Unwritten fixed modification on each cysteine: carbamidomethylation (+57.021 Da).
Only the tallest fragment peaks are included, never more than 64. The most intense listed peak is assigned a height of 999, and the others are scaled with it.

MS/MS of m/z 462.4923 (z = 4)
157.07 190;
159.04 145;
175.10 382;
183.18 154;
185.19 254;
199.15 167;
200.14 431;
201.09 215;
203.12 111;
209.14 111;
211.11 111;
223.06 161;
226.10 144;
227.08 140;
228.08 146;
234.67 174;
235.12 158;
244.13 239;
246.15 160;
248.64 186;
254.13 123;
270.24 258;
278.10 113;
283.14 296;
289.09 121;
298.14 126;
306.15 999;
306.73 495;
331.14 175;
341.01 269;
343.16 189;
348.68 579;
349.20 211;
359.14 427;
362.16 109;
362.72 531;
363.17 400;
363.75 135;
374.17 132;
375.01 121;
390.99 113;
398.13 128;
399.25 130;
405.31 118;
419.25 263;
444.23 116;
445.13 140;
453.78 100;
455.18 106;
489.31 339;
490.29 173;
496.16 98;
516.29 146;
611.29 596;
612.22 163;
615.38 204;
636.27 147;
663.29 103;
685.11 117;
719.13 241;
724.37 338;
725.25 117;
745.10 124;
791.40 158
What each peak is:
  200.14 a2+
  211.11 b2-NH3+
  228.08 b2+ or y2-H2O+
  246.15 y2+
  248.64 b4++
  306.15 b5++
  331.14 a3+
  359.14 b3+
  362.72 b6++
  374.17 y3+
  419.25 b7++
  489.31 y4+
  496.16 b4+
  611.29 b5+
  612.22 b5+ isotope
  636.27 y5+
  724.37 b6+
  725.25 b6+ isotope
  745.10 y13++
Peptide candidates:
#1 RAMHDIIASDTFDKVK: very high
Share of listed intensity explained: 40%
Backbone bonds with an ion: 9 of 15
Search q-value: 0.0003
Protein: Periplasmic chaperone Spy (spy, P77754)
Taxon: Escherichia coli

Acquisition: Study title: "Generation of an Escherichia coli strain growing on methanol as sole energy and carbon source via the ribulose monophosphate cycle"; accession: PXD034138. The origin of the sample is Escherichia coli. Experimental condition: material: cells. The peptides come from proteins digested with trypsin. MS instrument: Orbitrap Fusion Lumos. Fragment m/z values are accurate only to about 0.5.